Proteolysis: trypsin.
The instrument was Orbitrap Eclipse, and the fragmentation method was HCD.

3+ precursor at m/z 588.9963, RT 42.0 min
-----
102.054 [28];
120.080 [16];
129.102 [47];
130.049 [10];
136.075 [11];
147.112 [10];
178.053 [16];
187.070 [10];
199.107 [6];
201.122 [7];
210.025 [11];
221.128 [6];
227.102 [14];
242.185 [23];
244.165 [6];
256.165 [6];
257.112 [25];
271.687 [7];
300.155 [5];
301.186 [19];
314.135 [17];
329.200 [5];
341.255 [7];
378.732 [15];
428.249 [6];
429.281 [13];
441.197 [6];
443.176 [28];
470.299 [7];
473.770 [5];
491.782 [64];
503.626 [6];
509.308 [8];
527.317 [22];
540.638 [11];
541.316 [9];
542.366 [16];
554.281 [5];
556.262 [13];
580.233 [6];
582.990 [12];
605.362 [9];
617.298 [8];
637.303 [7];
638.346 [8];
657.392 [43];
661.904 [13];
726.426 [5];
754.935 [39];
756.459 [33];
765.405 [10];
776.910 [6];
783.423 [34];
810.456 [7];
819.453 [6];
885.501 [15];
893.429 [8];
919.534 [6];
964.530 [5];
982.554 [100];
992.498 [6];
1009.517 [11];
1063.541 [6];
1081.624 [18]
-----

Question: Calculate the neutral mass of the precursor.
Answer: 1763.967 Da [(m/z − 1.00728) × 3].

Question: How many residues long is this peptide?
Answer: It contains 16 residues.

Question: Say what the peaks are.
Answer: 147.112 (y1 +K); 244.165 (y2 +P); 301.186 (y3 +G); 429.281 (y4 +K); 542.366 (y5 +I); 271.687 (y5^2); 657.392 (y6 +D); 329.200 (y6^2); 756.459 (y7 +V); 378.732 (y7^2); 885.501 (y8 +E); 982.554 (y9 +P); 491.782 (y9^2); 1081.624 (y10 +V); 541.316 (y10^2); 605.362 (y11^2 +K); 661.904 (y12^2 +I); 726.426 (y13^2 +E); 754.935 (y14^2 +G); 503.626 (y14^3); 819.453 (y15^2 +E); 257.112 (b2 +(fo)-VE); 314.135 (b3 +G); 443.176 (b4 +E); 556.262 (b5 +I); 783.423 (b7 +KV); 1009.517 (b9 +PE); 129.102 (y1-H2O); 810.456 (y15-H2O^2); 992.498 (b9-NH3); 582.990 (precursor-H2O^3); 187.070 (int(EG)); 199.107 (int(PE-CO)); 227.102 (int(PE)); 242.185 (int(IK)); 300.155 (int(GEI)); 341.255 (int(IKV)); 428.249 (int(GEIK)); 441.197 (int(PEVD)); 470.299 (int(EIKV)); 554.281 (int(PEVDI)); 102.054 (imm. E)

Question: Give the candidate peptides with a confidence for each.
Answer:
1. (fo)-VEGEIKVPEVDIKGPK (confidence 0.90)